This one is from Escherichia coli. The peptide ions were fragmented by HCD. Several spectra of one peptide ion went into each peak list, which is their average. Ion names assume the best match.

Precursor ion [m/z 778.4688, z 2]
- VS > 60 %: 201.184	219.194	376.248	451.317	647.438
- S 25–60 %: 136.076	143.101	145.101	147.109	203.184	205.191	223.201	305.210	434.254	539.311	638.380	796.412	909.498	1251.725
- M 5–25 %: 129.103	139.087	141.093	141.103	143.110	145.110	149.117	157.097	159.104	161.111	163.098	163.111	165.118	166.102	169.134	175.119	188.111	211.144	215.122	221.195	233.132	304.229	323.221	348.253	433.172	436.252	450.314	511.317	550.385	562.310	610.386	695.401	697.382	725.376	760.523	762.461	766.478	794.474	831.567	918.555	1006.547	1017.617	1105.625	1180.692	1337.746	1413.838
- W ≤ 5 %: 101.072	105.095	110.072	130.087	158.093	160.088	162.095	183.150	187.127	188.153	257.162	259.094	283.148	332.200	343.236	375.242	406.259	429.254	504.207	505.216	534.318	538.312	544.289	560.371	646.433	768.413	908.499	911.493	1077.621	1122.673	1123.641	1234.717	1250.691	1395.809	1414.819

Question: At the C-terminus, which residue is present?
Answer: The residue is lysine (K).

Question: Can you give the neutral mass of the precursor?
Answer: It comes to 1554.923 Da, via (m/z − 1.00728) × 2.

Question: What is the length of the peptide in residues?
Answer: A total of 9 residues.

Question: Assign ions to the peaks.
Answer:
  451.317 y(1)
  550.385 y(2)
  647.438 y(3)
  762.461 y(4)
  918.555 y(6)
  1017.617 y(7)
  1180.692 y(8)
  376.248 b(1)
  539.311 b(2)
  638.380 b(3)
  695.401 b(4)
  794.474 b(5)
  909.498 b(6)
  1006.547 b(7)
  1105.625 b(8)
  348.253 a(1)
  511.317 a(2)
  610.386 a(3)
  766.478 a(5)
  1077.621 a(8)
  136.076 imm. Y
  305.210 whole tag

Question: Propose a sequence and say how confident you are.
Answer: [iTRAQ8plex]-AYVGVDPVK[iTRAQ8plex]
Assignment confidence: secure, 99%

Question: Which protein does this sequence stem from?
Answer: Fumarate reductase flavoprotein subunit (frdA, P00363), residues 338 to 346.

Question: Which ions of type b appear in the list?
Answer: b1, b2, b3, b4, b5, b6, b7 and b8.

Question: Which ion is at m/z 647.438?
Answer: Ion: y(3). m/z: 647.438. Corresponds to the last 3 residues (PVK), charge 1+.